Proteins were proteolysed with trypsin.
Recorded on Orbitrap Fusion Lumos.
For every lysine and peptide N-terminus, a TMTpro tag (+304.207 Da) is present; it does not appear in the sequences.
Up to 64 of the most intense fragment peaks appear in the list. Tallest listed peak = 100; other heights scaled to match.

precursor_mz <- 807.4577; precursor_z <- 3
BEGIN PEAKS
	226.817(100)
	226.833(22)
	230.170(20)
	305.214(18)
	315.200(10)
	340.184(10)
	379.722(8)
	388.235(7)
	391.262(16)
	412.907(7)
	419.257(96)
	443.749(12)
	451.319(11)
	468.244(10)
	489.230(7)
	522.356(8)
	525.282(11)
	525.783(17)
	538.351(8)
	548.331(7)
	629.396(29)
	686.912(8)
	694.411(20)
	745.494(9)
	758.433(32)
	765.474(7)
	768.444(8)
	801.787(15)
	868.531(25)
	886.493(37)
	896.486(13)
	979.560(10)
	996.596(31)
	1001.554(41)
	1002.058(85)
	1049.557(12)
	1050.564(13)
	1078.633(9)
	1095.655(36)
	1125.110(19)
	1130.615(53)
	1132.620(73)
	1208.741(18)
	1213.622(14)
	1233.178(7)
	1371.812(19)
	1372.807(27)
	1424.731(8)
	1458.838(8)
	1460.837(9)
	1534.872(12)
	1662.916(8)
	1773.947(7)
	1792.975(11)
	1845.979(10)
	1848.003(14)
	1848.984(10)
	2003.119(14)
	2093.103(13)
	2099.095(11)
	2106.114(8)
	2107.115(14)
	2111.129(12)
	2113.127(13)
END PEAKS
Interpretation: NPLEQYYLVQGGFKR (confidence 99%)
Calculated mass: 2419.3509 Da
Backbone bonds with an ion: 9 of 14
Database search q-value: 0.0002
Precursor neutral mass: 2419.351 Da
Residues whose order the peaks leave open: P2-L3, G11-R15
Interpreted peaks: 305.21 (cleaved tag), 340.18 (int. PLE), 391.26 (a1), 419.26 (b1), 468.24 (int. PLEQ), 548.33 (y7^2), 629.40 (b3), 758.43 (b4), 801.79 (precursor-NH3^3), 868.53 (y5), 886.49 (b5), 896.49 (y12^2), 979.56 (y6-NH3), 996.60 (y6), 1001.55 (y14^2), 1002.06 (y14^2 M+1), 1049.56 (b6), 1050.56 (b6 M+1), 1078.63 (y7-NH3), 1095.66 (y7), 1208.74 (y8), 1371.81 (y9), 1372.81 (y9 M+1), 1534.87 (y10), 1662.92 (y11), 1773.95 (y12-H2O)